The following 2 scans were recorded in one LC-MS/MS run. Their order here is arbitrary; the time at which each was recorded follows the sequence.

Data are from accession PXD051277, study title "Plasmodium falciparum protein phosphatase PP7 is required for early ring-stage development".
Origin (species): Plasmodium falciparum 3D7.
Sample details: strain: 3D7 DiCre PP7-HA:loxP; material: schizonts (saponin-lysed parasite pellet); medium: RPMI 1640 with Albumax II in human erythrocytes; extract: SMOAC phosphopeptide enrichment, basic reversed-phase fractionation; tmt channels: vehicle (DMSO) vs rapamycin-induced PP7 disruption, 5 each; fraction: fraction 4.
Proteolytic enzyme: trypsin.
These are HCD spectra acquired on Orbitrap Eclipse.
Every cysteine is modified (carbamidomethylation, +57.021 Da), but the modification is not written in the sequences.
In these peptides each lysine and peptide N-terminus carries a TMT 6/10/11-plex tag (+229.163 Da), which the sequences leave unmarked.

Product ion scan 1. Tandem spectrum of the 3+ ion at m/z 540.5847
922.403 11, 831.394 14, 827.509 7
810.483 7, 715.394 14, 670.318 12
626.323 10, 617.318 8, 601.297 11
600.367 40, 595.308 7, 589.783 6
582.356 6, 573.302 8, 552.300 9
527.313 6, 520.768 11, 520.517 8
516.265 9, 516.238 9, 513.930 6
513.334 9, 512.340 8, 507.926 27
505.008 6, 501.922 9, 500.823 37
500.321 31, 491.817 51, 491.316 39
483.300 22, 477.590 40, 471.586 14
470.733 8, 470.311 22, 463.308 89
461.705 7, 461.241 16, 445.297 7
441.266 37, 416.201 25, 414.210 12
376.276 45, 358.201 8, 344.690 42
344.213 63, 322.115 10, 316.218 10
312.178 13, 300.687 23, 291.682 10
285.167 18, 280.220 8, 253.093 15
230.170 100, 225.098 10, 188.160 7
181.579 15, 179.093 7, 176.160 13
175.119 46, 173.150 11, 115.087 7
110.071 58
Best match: NPCS[Phospho]HDHSK (99%)
Peak assignments: 376.276 y1+; 463.308 y2+; 600.367 y3+; 300.687 y3++; 715.394 y4+; 358.201 y4++; 344.213 b1+; 441.266 b2+; 601.297 b3+; 445.297 y2-H2O+; 582.356 y3-H2O+; 291.682 y3-H2O++; 461.241 y6-H3PO4++; 589.783 y8-H3PO4++; 670.318 b4-H3PO4+; 922.403 b6-H3PO4+; 461.705 b6-H3PO4++; 316.218 a1+; 573.302 a3+; 507.926 prec-H3PO4+++; 110.071 imm(H); 230.170 intact tag
RT (min): 24.9

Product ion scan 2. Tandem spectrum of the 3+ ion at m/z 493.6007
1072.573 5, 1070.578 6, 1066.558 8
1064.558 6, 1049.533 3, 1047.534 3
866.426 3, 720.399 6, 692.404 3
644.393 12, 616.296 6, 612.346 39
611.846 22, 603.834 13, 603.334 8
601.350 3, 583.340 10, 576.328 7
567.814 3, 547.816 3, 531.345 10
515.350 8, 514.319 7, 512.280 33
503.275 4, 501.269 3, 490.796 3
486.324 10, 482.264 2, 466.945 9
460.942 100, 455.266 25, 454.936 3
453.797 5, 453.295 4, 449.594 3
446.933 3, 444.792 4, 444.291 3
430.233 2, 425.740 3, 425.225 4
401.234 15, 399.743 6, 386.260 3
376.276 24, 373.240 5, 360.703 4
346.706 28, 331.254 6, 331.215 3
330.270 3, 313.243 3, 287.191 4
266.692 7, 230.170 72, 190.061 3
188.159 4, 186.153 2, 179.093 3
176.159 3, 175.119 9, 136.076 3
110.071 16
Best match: GNLS[Phospho]HERK (99%)
Peak assignments: 376.276 y1+; 266.692 y2++; 331.215 y3++; 399.743 y4++; 287.191 b1+; 401.234 b2+; 514.319 b3+; 515.350 y2-NH3+; 644.393 y3-NH3+; 490.796 y6-H3PO4++; 547.816 y7-H3PO4++; 583.340 b4-H3PO4+; 720.399 b5-H3PO4+; 360.703 b5-H3PO4++; 425.225 b6-H3PO4++; 503.275 b7-H3PO4++; 373.240 a2+; 486.324 a3+; 460.942 prec-H3PO4+++; 110.071 imm(H); 230.170 intact tag
RT (min): 28.7